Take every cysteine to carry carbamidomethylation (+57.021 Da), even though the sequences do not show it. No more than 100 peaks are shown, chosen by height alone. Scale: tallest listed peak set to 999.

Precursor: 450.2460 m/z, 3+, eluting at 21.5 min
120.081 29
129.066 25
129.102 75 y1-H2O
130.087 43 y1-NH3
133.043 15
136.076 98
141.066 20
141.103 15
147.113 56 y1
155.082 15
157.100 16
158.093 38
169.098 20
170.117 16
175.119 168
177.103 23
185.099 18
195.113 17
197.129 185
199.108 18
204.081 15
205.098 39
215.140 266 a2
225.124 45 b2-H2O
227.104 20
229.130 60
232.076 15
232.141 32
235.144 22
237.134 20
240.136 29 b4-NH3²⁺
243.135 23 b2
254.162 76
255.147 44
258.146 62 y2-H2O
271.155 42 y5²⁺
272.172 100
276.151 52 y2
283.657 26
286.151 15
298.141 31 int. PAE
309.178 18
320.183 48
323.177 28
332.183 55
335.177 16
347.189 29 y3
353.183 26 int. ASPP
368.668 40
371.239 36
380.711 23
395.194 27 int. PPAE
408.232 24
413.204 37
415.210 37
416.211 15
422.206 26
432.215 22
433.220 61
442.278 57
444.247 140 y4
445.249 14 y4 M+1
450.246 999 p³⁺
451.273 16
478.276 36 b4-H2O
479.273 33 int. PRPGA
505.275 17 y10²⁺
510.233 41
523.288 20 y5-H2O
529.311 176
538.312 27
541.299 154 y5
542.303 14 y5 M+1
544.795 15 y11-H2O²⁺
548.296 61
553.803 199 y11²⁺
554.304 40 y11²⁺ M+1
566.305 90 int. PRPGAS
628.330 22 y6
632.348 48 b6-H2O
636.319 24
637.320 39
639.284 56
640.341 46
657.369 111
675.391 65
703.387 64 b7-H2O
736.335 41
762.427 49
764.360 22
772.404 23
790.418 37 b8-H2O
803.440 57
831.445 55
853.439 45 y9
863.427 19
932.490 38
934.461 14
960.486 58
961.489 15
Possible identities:
  ELPRPGASPPAEK, 0.99
Modifications: none
Elemental formula: C59H97N17O19
Theoretical neutral mass: 1347.7147 Da
Error: +1.1 ppm
Matched intensity: 50%
Bonds covered: 9 of 12
Source protein: GTP cyclohydrolase 1 (Gch1, Q05915)
Organism: Mus musculus
Observed mass: 1347.716 Da
Order taken from the database: E1-L2, P5-A7

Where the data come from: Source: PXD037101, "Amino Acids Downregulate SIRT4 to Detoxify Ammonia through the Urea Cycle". The sample was taken from Mus musculus. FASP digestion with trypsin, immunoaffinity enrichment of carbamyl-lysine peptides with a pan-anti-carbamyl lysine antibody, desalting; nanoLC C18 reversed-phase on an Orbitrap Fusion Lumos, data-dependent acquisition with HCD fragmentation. Recorded for this sample: material: liver; extract: carbamyl-lysine peptide immunoenrichment. Protease for the digest: trypsin. The instrument in this experiment was Orbitrap Fusion Lumos; ions were fragmented by HCD.